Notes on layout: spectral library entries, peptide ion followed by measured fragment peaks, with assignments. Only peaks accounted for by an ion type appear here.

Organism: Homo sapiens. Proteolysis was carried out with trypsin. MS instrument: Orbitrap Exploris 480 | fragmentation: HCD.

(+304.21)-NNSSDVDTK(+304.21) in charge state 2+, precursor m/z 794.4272
305.214[42](cleaved tag) 391.263[12](a1+) 419.257[44](b1+) 451.320[52](y1+) 505.307[11](a2+)
533.300[27](b2+) 552.368[100](y2+) 592.340[9](a3+) 620.330[24](b3+) 667.394[40](y3+)
707.363[16](b4+) 766.463[39](y4+) 785.422[8](precursor-H2O++) 785.918[9](precursor-NH3++) 805.368[12](b5-NH3+)
822.391[97](b5+) 881.488[13](y5+) 921.459[27](b6+) 968.528[12](y6+) 1019.462[10](b7-NH3+)
1036.486[67](b7+) 1055.558[13](y7+) 1137.536[13](b8+) 1169.601[10](y8+)
Estimated confidence: firm, 99%

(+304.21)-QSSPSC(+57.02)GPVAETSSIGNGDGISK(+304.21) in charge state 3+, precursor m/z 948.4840
305.214[73](cleaved tag) 405.280[13](a1+) 433.273[100](b1+) 451.319[80](y1+) 520.304[17](b2+)
538.352[83](y2+) 589.326[16](b3-H2O+) 598.266[15](int(PSC(+57.02)GPV)) 607.336[79](b3+) 708.458[18](y4+)
791.422[17](b5+) 951.454[26](b6+) 1008.477[61](b7+) 1051.569[27](y8+) 1204.596[25](b9+)
Estimated confidence: firm, 99%

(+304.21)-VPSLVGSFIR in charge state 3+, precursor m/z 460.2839
112.087[3](imm(R-NH3)) 120.081[34](imm(F)) 157.097[6](int(VG)) 158.092[8](y1-NH3+) 175.119[34](y1+)
207.113[3](int(SF-CO)) 233.165[5](int(FI-CO)) 235.108[2](int(SF)) 261.160[3](int(FI)) 271.176[12](y2-NH3+)
274.118[15](int(GSF-H2O)) 288.203[6](y2+) 292.129[5](int(GSF)) 305.214[18](cleaved tag) 376.288[22](a1+)
404.282[100](b1+) 418.246[4](y3-NH3+) 435.272[5](y3+) 501.336[2](b2+) 522.303[12](y4+)
560.372[6](a3+) 561.314[8](y5-H2O+) 562.299[3](y5-NH3+) 570.357[32](b3-H2O+) 579.324[77](y5+)
588.367[45](b3+) 673.456[10](a4+) 678.393[33](y6+) 683.441[6](b4-H2O+) 701.451[16](b4+)
791.476[4](y7+) 878.508[4](y8+)
Estimated confidence: firm, 99%